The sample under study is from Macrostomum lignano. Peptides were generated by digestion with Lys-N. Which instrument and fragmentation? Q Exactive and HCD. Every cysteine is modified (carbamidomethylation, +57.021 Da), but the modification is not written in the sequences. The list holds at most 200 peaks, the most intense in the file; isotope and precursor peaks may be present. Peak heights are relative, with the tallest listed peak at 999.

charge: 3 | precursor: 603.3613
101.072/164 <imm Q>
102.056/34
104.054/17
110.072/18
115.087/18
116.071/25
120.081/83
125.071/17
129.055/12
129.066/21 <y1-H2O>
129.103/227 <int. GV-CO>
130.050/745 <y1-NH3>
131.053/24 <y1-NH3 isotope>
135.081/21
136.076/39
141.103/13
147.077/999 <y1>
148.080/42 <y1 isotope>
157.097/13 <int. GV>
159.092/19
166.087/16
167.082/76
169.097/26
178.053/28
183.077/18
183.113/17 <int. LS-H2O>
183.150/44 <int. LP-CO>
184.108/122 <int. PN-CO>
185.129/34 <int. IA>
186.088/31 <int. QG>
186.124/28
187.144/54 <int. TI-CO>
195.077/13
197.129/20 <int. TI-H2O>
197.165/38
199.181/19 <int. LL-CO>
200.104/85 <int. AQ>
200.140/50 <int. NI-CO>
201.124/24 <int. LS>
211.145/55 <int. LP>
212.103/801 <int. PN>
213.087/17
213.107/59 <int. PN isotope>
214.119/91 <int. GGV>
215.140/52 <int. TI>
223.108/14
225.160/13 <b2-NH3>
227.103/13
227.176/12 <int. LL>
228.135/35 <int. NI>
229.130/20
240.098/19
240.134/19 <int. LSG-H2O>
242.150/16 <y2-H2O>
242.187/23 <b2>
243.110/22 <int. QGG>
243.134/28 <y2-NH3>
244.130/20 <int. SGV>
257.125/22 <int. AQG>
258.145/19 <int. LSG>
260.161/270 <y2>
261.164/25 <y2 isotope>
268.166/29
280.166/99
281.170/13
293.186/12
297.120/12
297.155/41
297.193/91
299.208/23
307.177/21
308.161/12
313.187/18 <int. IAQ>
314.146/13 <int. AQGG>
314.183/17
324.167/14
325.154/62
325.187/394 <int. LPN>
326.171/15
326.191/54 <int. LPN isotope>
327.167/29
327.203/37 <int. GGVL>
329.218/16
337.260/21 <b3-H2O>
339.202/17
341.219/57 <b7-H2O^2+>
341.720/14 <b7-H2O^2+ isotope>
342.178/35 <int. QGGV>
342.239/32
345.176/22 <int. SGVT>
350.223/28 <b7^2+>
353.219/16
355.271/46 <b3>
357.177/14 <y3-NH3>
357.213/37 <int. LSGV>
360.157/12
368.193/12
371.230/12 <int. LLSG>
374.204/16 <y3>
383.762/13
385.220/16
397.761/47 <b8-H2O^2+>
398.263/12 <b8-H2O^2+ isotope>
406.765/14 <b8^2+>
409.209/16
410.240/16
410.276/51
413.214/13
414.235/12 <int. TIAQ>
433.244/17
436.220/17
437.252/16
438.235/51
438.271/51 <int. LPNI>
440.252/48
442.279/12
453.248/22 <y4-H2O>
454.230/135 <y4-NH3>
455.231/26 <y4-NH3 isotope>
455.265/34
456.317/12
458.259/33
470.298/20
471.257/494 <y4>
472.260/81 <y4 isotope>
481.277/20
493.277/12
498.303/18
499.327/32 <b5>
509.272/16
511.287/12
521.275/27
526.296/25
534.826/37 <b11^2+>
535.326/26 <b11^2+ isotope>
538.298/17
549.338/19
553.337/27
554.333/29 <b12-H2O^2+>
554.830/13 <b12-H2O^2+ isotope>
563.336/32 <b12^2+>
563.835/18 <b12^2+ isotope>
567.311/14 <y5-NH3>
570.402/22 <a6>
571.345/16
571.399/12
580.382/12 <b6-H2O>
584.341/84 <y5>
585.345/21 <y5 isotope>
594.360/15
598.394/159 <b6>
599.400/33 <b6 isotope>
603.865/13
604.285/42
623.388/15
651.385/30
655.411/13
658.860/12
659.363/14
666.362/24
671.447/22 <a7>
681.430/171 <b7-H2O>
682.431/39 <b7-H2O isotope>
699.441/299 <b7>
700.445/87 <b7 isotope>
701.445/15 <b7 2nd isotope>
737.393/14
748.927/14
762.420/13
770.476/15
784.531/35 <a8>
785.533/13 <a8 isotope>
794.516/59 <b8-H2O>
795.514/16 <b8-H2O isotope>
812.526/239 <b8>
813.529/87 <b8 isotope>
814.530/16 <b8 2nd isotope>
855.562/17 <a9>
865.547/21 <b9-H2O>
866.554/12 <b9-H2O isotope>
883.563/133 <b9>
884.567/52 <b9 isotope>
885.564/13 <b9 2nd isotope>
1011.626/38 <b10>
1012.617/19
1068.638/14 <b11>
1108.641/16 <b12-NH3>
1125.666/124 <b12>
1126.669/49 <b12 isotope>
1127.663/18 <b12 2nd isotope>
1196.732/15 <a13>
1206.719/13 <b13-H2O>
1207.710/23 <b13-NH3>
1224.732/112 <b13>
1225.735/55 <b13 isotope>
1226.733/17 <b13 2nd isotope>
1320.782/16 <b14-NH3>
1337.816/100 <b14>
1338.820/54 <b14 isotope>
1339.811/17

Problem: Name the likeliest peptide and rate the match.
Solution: KLLSGVTIAQGGVLPNIQ
Probability correct: 0.99